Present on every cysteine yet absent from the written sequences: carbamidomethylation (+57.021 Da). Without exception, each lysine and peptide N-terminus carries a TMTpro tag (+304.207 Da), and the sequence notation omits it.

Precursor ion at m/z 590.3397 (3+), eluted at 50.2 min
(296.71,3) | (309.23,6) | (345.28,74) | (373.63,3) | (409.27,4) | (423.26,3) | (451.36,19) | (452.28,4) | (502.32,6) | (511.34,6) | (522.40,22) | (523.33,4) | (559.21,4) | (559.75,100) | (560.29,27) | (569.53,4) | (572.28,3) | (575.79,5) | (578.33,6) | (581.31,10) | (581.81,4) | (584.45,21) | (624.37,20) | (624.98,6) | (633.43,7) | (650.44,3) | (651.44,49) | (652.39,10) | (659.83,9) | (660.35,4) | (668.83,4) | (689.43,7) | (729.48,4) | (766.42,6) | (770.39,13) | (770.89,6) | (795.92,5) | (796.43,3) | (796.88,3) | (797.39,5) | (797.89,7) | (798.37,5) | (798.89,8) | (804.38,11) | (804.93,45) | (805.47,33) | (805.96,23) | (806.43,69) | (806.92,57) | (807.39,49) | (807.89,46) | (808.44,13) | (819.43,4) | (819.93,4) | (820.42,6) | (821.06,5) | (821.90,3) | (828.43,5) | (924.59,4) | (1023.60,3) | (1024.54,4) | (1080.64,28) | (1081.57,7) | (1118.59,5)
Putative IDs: {"RLDGVGTDEAK": "99%"}
Mods: only the fixed ones; Molecular formula: C63[13C]14H131N17[15N]4O25; Theoretical neutral mass: 1767.9976 Da; Bond coverage: 7 of 10; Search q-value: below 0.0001; Source protein: Transaldolase (tal, A0A291Q5R4); Position in protein: 214-224; Species: Streptomyces formicae; Residues whose order the peaks leave open: R1-D3, G6-T7
Identified fragments:
(296.71,3) unknown | (309.23,6) unknown | (345.28,74) b3(2+) | (373.63,3) unknown | (409.27,4) unknown | (423.26,3) b5(2+) | (451.36,19) y1 | (452.28,4) y1+i | (502.32,6) b7(2+) | (511.34,6) unknown | (522.40,22) y2 | (523.33,4) y2+i | (559.21,4) unknown | (559.75,100) b8(2+) | (560.29,27) unknown | (569.53,4) unknown | (572.28,3) unknown | (575.79,5) unknown | (578.33,6) unknown | (581.31,10) unknown | (581.81,4) unknown | (584.45,21) parent-18(3+) | (624.37,20) b9(2+) | (624.98,6) unknown | (633.43,7) y3-18 | (650.44,3) unknown | (651.44,49) y3 | (652.39,10) y3+i | (659.83,9) b10(2+) | (660.35,4) unknown | (668.83,4) unknown | (689.43,7) b3 | (729.48,4) b4-17 | (766.42,6) y4 | (770.39,13) unknown | (770.89,6) unknown | (795.92,5) unknown | (796.43,3) unknown | (796.88,3) unknown | (797.39,5) unknown | (797.89,7) unknown | (798.37,5) unknown | (798.89,8) unknown | (804.38,11) unknown | (804.93,45) unknown | (805.47,33) unknown | (805.96,23) unknown | (806.43,69) unknown | (806.92,57) unknown | (807.39,49) unknown | (807.89,46) unknown | (808.44,13) unknown | (819.43,4) unknown | (819.93,4) unknown | (820.42,6) unknown | (821.06,5) unknown | (821.90,3) unknown | (828.43,5) unknown | (924.59,4) y6 | (1023.60,3) y7 | (1024.54,4) unknown | (1080.64,28) y8 | (1081.57,7) y8+i | (1118.59,5) b8

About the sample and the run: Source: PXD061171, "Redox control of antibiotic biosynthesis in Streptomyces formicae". Derived from Streptomyces formicae. Experimental condition: material: whole-cell biomass; medium: SFM agar; time: 5 days growth. Protease for the digest: trypsin. These are CID spectra acquired on Orbitrap Eclipse. Fragment tolerance: 0.5 m/z.